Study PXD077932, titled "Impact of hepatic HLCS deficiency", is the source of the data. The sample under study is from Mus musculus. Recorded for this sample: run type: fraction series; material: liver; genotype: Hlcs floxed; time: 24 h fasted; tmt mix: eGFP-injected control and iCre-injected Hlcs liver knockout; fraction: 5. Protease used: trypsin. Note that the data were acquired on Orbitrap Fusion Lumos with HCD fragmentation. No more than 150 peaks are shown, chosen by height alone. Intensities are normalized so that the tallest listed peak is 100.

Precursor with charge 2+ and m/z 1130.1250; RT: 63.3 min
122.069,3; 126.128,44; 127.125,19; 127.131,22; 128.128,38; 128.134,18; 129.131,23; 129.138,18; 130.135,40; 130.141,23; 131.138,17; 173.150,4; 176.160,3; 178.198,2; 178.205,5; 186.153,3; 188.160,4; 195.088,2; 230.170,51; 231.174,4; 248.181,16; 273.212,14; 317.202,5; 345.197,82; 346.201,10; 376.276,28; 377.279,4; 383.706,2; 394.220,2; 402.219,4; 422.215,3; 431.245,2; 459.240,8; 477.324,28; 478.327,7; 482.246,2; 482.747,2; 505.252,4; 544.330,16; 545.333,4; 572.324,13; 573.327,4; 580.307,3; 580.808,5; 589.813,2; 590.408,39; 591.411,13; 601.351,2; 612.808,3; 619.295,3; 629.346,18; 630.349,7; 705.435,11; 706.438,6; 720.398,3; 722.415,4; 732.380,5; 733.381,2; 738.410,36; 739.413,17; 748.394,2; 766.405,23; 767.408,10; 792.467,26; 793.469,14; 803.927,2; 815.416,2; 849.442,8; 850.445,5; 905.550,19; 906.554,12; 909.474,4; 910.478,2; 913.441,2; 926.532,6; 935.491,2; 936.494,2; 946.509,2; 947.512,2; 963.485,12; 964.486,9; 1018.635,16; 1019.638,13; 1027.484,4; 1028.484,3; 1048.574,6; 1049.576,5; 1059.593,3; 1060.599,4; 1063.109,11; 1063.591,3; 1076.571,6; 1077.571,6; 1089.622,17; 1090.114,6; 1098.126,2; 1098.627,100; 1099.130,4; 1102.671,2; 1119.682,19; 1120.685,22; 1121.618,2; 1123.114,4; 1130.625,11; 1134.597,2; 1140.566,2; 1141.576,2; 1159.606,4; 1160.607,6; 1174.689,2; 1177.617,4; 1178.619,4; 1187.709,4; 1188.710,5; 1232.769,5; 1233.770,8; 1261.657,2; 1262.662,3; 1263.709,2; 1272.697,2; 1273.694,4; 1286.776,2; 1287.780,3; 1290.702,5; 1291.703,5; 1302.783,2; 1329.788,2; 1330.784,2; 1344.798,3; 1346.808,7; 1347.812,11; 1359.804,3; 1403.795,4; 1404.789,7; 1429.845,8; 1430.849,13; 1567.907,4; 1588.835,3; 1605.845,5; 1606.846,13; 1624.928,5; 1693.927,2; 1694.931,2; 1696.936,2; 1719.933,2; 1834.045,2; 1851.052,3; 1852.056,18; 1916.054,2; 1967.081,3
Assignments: 376.276 = y1 +K(tmt), 477.324 = y2 +T, 590.408 = y3 +I, 705.435 = y4 +D, 792.467 = y5 +S, 905.550 = y6 +L, 1018.635 = y7 +L, 1119.682 = y8 +T, 1232.769 = y9 +I, 1346.808 = y10 +N, 345.197 = b1 +(tmt)-N(deam), 402.219 = b2 +G, 459.240 = b3 +G, 572.324 = b4 +L, 629.346 = b5 +G, 766.405 = b6 +H, 913.441 = b7 +M(ox), 1027.484 = b8 +N, 1140.566 = b9 +I, 1329.788 = y10-NH3, 1429.845 = y11-CH4SO, 1851.052 = y16-CH4SO, 748.394 = b6-H2O, 849.442 = b7-CH4SO, 963.485 = b8-CH4SO, 1076.571 = b9-CH4SO, 1177.617 = b10-CH4SO, 1290.702 = b11-CH4SO, 1403.795 = b12-CH4SO, 1605.845 = b14-CH4SO, 317.202 = a1, 431.245 = a3, 544.330 = a4, 601.351 = a5, 738.410 = a6, 1098.126 = prec-CH4SO 2+, 1121.618 = prec-NH3 2+, 195.088 = int(GH), 230.170 = whole tag, 126.128 = reporter, 127.125 = reporter, 127.131 = reporter, 128.128 = reporter, 128.134 = reporter, 129.131 = reporter, 129.138 = reporter, 130.135 = reporter, 130.141 = reporter, 131.138 = reporter, 231.174 = whole tag M+1, 346.201 = b1 M+1, 377.279 = y1 M+1, 478.327 = y2 M+1, 545.333 = a4 M+1, 573.327 = b4 M+1, 591.411 = y3 M+1, 630.349 = b5 M+1, 706.438 = y4 M+1, 739.413 = a6 M+1, 767.408 = b6 M+1, 793.469 = y5 M+1, 850.445 = b7-CH4SO M+1, 906.554 = y6 M+1, 964.486 = b8-CH4SO M+1, 1019.638 = y7 M+1, 1028.484 = b8 M+1, 1077.571 = b9-CH4SO M+1, 1120.685 = y8 M+1, 1141.576 = b9 M+1, 1178.619 = b10-CH4SO M+1, 1233.770 = y9 M+1, 1291.703 = b11-CH4SO M+1, 1330.784 = y10-NH3 M+1, 1347.812 = y10 M+1, 1430.849 = y11-CH4SO M+1
Best candidate: (tmt)-N(deam)GGLGHM(ox)NITLLSDITK(tmt)
Certainty: 0.99
Chemical formula: C92[13C]8H169N23[15N]2O31S
Monoisotopic mass: 2258.2346 Da
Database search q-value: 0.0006
Neutral mass: 2258.235 Da
Stretches of unproven order: none